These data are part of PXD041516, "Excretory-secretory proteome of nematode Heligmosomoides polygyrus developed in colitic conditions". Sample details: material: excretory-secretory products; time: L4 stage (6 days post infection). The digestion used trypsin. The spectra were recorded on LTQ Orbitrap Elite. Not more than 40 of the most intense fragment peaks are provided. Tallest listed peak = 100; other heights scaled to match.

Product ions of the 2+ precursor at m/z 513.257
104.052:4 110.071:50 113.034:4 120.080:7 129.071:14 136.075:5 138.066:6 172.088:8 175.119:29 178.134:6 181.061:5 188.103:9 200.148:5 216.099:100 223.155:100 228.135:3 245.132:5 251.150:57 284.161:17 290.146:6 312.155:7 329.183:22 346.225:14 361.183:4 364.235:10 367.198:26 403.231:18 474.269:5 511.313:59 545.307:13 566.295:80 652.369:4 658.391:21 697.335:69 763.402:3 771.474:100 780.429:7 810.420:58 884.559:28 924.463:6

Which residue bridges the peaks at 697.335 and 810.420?
The observed gap, 113.085, agrees with the residue mass of leucine or isoleucine (L/I), 113.084.

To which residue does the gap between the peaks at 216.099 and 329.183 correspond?
Measured gap 113.084 versus residue mass 113.084: a match to leucine or isoleucine (L/I).

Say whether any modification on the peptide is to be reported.
The answer is no.

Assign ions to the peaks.
216.10 (b2) | 566.30 (y4) | 697.34 (y5) | 810.42 (y6) | 175.12 (y1) | 329.18 (b3) | 403.23 (y3) | 188.10 (a2) | 312.16 (b3-NH3) | 924.46 (y7) | 290.15 (y2) | 245.13 (int. LM) | 136.08 (imm Y) | 104.05 (imm M) | 228.14 (int. NL)

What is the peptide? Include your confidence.
TNLMYLDR
Conf.: 99%
Runners-up: none

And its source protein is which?
SGNH domain-containing protein (HPBE_LOCUS4398, A0A3P7WJ20), residues 289 to 296.

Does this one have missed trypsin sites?
No missed sites.

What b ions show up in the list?
b2 and b3.

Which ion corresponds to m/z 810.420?
At m/z 810.420 the ion is y6, which denotes the last 6 residues (LMYLDR), charge 1+.